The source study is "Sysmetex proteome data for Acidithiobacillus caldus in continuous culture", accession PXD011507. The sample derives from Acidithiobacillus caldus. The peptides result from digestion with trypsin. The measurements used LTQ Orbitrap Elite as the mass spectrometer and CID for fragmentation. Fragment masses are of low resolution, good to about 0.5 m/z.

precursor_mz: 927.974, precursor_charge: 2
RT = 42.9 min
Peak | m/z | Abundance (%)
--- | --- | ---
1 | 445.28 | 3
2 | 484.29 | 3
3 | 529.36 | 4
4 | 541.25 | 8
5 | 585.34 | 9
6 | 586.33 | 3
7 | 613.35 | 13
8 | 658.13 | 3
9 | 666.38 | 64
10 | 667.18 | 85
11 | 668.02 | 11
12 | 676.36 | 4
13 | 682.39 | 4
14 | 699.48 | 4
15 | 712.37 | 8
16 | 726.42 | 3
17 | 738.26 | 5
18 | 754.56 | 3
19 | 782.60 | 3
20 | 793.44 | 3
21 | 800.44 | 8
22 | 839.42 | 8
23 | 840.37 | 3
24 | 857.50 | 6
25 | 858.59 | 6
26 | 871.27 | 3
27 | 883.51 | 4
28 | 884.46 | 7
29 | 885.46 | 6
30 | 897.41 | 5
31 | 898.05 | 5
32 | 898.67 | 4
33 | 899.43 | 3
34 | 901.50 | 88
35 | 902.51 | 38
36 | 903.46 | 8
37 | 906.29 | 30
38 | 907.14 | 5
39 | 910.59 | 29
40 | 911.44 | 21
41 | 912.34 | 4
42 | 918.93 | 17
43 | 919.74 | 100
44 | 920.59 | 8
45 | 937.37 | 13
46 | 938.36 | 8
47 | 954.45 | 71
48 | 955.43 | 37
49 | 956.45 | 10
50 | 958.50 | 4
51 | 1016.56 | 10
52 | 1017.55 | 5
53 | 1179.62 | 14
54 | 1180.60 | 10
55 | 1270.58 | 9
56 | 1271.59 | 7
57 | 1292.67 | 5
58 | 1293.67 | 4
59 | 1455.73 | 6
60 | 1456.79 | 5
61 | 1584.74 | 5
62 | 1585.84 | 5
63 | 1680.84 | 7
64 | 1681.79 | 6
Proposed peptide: NREYLYDTTNPTIVR (prob. 99%)
Chemical formula: C81H127N23O27
Backbone bonds with an ion: 10 of 14
Protein: phospholipase D (BAE27_11645, A0A1E7YKU7)
Order taken from the database: N1-R2, P11-V14
Peak annotations:
ion	m/z
y8	901.50
b7	954.45
y8+i	902.51
b7+i	955.43
precursor-H2O^2	918.93
y10	1179.62
b7-NH3	937.37
y10+i	1180.60
y9	1016.56
b10	1270.58
y5	585.34
b6	839.42
y7	800.44
b7-NH3+i	938.36
b10+i	1271.59
y8-NH3	884.46
b14	1680.84
b14+i	1681.79
y12	1455.73
y11	1292.67
y9+i	1017.55
y13	1584.74
y12+i	1456.79
y13+i	1585.84
y6	699.48
y11+i	1293.67
y6-NH3	682.39
b5	676.36
y8-H2O	883.51
b6+i	840.37
y5+i	586.33